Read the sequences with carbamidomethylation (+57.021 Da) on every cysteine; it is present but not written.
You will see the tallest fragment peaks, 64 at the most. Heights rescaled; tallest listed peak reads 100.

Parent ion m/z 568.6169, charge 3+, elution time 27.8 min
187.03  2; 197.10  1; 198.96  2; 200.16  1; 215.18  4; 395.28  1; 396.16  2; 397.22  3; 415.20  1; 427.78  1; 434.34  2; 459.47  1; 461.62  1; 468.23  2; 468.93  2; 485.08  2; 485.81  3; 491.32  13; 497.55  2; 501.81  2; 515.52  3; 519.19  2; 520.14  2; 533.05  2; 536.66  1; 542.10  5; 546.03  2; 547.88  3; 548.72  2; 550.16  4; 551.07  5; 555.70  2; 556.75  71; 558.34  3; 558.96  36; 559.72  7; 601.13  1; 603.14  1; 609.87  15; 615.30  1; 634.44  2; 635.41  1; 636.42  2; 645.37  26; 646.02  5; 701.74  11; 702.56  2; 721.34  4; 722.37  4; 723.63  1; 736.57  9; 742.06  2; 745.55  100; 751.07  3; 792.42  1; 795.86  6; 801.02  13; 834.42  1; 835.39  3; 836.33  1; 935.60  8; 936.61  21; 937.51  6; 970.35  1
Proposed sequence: LTSIASYNHLGNNDGK (99%)
Elemental formula: C72H114N22O26
Monoisotopic mass: 1702.8275 Da
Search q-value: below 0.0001
Observed mass: 1702.829 Da
Order not shown by the fragments: S6-L10, G11-D14, G15-K16
Annotation:
187.03  2 = ?; 197.10  1 = ?; 198.96  2 = ?; 200.16  1 = ?; 215.18  4 = b2; 395.28  1 = ?; 396.16  2 = ?; 397.22  3 = b4-H2O; 415.20  1 = ?; 427.78  1 = ?; 434.34  2 = ?; 459.47  1 = ?; 461.62  1 = ?; 468.23  2 = ?; 468.93  2 = ?; 485.08  2 = ?; 485.81  3 = ?; 491.32  13 = y14-H2O+++; 497.55  2 = ?; 501.81  2 = ?; 515.52  3 = ?; 519.19  2 = ?; 520.14  2 = ?; 533.05  2 = ?; 536.66  1 = ?; 542.10  5 = ?; 546.03  2 = ?; 547.88  3 = ?; 548.72  2 = ?; 550.16  4 = ?; 551.07  5 = b10++; 555.70  2 = ?; 556.75  71 = ?; 558.34  3 = ?; 558.96  36 = ?; 559.72  7 = ?; 601.13  1 = ?; 603.14  1 = ?; 609.87  15 = y11++; 615.30  1 = ?; 634.44  2 = ?; 635.41  1 = ?; 636.42  2 = ?; 645.37  26 = y12++; 646.02  5 = ?; 701.74  11 = y13++; 702.56  2 = ?; 721.34  4 = ?; 722.37  4 = ?; 723.63  1 = ?; 736.57  9 = b7 or y14-H2O++; 742.06  2 = ?; 745.55  100 = y14++; 751.07  3 = b14++; 792.42  1 = ?; 795.86  6 = y15++; 801.02  13 = ?; 834.42  1 = ?; 835.39  3 = ?; 836.33  1 = ?; 935.60  8 = ?; 936.61  21 = ?; 937.51  6 = ?; 970.35  1 = ?

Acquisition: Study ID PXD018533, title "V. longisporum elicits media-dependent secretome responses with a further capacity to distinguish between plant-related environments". The analysed material came from Verticillium longisporum. Conditions of this sample: strain: Vl43; material: culture supernatant (exoproteome); medium: simulated xylem medium; time: 4 days in test medium after 4 days pre-culture. Digestion: trypsin. Note that the data were acquired on LTQ Orbitrap Velos with CID fragmentation. Fragment tolerance: 0.5 m/z.